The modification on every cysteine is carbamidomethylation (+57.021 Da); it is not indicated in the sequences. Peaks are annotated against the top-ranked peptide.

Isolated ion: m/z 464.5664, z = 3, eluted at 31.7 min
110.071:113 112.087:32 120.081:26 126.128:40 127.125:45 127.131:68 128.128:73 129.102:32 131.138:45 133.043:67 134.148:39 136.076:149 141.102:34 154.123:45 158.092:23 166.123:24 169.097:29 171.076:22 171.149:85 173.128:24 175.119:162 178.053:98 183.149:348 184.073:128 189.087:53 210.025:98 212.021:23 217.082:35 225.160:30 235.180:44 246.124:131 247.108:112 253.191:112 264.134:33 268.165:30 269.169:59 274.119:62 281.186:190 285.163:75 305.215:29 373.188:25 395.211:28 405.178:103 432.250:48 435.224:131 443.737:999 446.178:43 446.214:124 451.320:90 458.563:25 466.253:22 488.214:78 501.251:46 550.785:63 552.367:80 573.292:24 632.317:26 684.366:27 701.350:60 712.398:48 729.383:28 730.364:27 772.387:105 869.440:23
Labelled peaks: 443.737 [y7^2], 175.119 [y1], 136.076 [immonium Y], 435.224 [y7-NH3^2], 772.387 [y6-NH3], 488.214 [b4-H2O], 133.043 [immonium C(cam)], 550.785 [y9^2], 274.119 [b2-H2O], 701.350 [y5-NH3], 501.251 [y8^2], 141.102 [internal PA-CO], 264.134 [a2], 112.087 [immonium R-NH3], 169.097 [internal PA], 395.211 [y6^2], 632.317 [y10^2], 458.563 [precursor-H2O^3], 373.188 [b3-H2O], 573.292 [y4-NH3], 158.092 [y1-NH3], 869.440 [y7-NH3]
Rank 1: QYVDPAQRCVR
Chance of being right: 99%
Modified residues: only the fixed ones
Elemental formula: C58H94N20O18S
Theoretical neutral mass: 1390.6776 Da
Precursor error: -0.1 ppm
Share of listed intensity explained: 43%
Bonds covered: 6 of 10
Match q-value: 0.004
Organism: Mus musculus
Neutral mass: 1390.677 Da
Residues the ladder does not order: A6-V10

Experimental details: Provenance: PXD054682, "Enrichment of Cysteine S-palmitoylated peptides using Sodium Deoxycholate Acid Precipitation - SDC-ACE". Species in the dataset: Acyrthosiphon pisum and Mus musculus. Sample conditions: material: tissue membrane protein fraction (pooled TMT mix of six tissues); tmt channels: kidney, heart, brain, liver, brown adipose tissue, white adipose tissue (2 replicates each), tissue mixture; extract: SDC-ACE enriched de-palmitoylated peptides; method: TMTpro labelling, high pH RP fractionation, Orbitrap Exploris 480, HCD; fraction: high pH fraction 01. Digestion of the proteins employed trypsin. Fragmentation was done with HCD.